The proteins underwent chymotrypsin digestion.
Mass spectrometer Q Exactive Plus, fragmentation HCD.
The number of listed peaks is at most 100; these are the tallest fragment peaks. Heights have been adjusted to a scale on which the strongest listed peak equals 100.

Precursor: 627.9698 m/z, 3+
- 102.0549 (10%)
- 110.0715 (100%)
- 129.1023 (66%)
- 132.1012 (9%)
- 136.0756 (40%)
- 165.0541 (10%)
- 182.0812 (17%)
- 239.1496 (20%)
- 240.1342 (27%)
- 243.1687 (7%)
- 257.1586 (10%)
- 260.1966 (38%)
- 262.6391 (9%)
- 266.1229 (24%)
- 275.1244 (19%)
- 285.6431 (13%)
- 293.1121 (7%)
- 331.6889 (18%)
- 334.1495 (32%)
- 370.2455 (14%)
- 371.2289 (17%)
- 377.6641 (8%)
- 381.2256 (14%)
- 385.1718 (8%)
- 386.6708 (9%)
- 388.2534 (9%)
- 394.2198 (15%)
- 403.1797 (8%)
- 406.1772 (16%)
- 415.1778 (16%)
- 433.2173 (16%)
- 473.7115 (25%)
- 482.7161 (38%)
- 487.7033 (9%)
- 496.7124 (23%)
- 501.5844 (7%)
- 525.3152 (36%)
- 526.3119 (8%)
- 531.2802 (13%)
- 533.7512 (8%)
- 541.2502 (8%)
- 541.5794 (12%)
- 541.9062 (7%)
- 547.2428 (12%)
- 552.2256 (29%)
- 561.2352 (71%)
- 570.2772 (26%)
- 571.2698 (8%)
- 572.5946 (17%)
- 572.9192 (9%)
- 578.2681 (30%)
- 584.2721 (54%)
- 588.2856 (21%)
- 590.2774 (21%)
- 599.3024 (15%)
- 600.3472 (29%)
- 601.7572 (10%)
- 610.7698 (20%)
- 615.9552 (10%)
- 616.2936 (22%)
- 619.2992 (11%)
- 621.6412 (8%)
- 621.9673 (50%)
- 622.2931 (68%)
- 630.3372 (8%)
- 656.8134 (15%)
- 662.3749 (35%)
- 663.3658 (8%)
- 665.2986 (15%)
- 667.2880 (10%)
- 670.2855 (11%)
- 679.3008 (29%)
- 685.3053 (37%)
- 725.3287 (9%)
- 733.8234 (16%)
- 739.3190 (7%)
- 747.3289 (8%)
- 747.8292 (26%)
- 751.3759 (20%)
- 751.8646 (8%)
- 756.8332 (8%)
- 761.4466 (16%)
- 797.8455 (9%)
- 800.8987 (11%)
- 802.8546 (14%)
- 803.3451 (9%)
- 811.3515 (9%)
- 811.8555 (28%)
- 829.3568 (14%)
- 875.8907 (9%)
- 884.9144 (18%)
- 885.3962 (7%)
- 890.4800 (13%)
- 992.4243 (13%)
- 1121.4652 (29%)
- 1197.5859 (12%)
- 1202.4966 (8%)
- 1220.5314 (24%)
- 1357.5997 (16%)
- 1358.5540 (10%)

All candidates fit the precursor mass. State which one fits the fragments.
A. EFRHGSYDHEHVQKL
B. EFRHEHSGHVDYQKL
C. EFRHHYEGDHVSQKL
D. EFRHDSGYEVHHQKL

D, peptide EFRHDSGYEVHHQKL. Matching the b and y ions to the spectrum gives 13 for A, 10 for B, 11 for C and 30 for D.

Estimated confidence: almost certain, 99%
Interpreted peaks: 132.1012 -> y1; 260.1966 -> y2; 388.2534 -> y3; 525.3152 -> y4; 662.3749 -> y5; 331.6889 -> y5++; 761.4466 -> y6; 381.2256 -> y6++; 890.4800 -> y7; 1197.5859 -> y10; 599.3024 -> y10++; 656.8134 -> y11++; 433.2173 -> b3; 570.2772 -> b4; 285.6431 -> b4++; 685.3053 -> b5; 386.6708 -> b6++; 829.3568 -> b7; 415.1778 -> b7++; 992.4243 -> b8; 496.7124 -> b8++; 1121.4652 -> b9; 561.2352 -> b9++; 1220.5314 -> b10; 610.7698 -> b10++; 1357.5997 -> b11; 679.3008 -> b11++; 747.8292 -> b12++; 811.8555 -> b13++; 875.8907 -> b14++; 243.1687 -> y2-NH3; 370.2455 -> y3-H2O; 371.2289 -> y3-NH3; 667.2880 -> b5-H2O; 334.1495 -> b5-H2O++; 377.6641 -> b6-H2O++; 811.3515 -> b7-H2O; 406.1772 -> b7-H2O++; 487.7033 -> b8-H2O++; 552.2256 -> b9-H2O++; 601.7572 -> b10-H2O++; 670.2855 -> b11-H2O++; 739.3190 -> b12-NH3++; 802.8546 -> b13-H2O++; 803.3451 -> b13-NH3++; 102.0549 -> a1; 621.9673 -> precursor-H2O+++; 622.2931 -> precursor-NH3+++; 257.1586 -> int. QK; 266.1229 -> int. HQ; 275.1244 -> int. HH; 293.1121 -> int. YE; 394.2198 -> int. HQK; 403.1797 -> int. HHQ; 531.2802 -> int. HHQK; 110.0715 -> imm(H); 136.0756 -> imm(Y)